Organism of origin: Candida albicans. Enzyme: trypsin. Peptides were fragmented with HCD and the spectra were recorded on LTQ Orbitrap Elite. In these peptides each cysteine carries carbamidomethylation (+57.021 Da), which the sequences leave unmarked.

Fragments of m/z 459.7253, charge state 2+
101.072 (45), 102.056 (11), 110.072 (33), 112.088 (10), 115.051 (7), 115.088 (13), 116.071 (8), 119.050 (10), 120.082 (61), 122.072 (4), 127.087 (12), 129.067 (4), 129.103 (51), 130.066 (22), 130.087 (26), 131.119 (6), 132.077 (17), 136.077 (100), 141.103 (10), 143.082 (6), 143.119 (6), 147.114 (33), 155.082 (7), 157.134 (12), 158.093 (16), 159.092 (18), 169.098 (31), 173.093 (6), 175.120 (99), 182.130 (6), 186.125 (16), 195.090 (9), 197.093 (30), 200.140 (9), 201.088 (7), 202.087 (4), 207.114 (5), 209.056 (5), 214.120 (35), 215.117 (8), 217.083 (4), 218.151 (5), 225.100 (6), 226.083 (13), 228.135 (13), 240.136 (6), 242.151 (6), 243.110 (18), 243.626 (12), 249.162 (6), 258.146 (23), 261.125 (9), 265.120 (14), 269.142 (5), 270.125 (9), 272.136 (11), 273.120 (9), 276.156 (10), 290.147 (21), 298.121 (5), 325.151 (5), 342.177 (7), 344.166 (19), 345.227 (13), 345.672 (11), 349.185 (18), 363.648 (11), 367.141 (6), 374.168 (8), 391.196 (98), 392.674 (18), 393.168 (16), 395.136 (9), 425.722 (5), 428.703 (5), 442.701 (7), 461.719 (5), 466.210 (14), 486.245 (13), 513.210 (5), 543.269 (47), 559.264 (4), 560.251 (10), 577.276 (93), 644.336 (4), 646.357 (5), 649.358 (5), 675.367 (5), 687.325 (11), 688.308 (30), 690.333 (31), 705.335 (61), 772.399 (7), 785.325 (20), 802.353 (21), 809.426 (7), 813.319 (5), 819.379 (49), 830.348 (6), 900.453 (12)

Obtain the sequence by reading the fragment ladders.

With a charge of 2+, the precursor at m/z 459.7253 amounts to 917.436 Da as a neutral molecule.

y ions: C-terminus first, starting mass water plus a proton (19.018):
y1 175.120: +156.102 = R
y2 290.147: +115.027 = D
y3 391.196: +101.049 = T
y4 577.276: +186.080 = W
y5 705.335: +128.059 = Q
y6 819.379: +114.044 = N
Going from the last y ion to the whole peptide (MH+): 99.06 = V

The b-ion series, read from the N-terminus, with a start of 1.007 (one proton):
b2 214.120: +213.113 = perhaps G + R, or N + V (order unknown)
b3 342.177: +128.057 = Q

The matched peptide reads VNQWTDR and has a calculated mass of 917.436 Da.

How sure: very high
Assignments: 175.120 is y1; 391.196 is y3; 577.276 is y4; 705.335 is y5; 819.379 is y6; 101.072 is immonium Q; 214.120 is b2; 197.093 is b2-NH3; 688.308 is y5-NH3; 802.353 is y6-NH3; 290.147 is y2; 344.166 is y5-H2O++; 159.092 is immonium W; 186.125 is a2; 158.093 is y1-NH3; 687.325 is y5-H2O; 272.136 is y2-H2O; 560.251 is y4-NH3; 112.088 is immonium R-NH3; 273.120 is y2-NH3; 374.168 is y3-NH3; 342.177 is b3; 325.151 is b3-NH3; 559.264 is y4-H2O